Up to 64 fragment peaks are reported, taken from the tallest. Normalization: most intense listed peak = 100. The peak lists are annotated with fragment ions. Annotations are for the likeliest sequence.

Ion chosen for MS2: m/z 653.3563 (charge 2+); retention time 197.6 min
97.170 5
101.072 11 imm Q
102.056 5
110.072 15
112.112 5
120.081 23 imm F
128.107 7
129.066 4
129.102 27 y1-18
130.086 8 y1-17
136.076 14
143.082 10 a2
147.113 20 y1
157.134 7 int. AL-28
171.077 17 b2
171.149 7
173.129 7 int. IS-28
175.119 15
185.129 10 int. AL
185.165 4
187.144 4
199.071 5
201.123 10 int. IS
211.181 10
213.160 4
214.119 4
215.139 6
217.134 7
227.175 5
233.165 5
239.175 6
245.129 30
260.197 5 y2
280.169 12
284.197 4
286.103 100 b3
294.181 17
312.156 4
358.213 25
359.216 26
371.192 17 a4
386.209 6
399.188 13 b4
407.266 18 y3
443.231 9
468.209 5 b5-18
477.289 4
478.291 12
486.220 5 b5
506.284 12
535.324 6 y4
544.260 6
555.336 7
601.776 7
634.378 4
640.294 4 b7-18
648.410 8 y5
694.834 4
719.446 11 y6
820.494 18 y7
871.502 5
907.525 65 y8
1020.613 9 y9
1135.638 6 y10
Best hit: [+26.0157]-SGDISTALQFLK - 85%
Modified residues: an acetaldehyde adduct on the N-terminus | Precursor mass error: +0.3 ppm | Share of listed intensity explained: 57% | Backbone bonds with an ion: 10 of 11 | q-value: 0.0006 | Protein: Coiled-coil and C2 domain-containing protein 1-like (l(2)gd1, Q9VKJ9) | Neutral mass: 1304.698 Da

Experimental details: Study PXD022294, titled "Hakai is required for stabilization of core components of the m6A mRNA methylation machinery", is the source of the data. The sample was obtained from Drosophila melanogaster. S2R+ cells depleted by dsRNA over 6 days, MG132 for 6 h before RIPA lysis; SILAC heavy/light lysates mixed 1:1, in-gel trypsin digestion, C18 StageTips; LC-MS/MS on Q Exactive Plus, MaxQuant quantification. Sample conditions: strain: S2R+; material: cells; genotype: control knockdown (lacZ dsRNA). enzyme=trypsin. The mass spectrometer used was Q Exactive Plus, with HCD as the fragmentation method.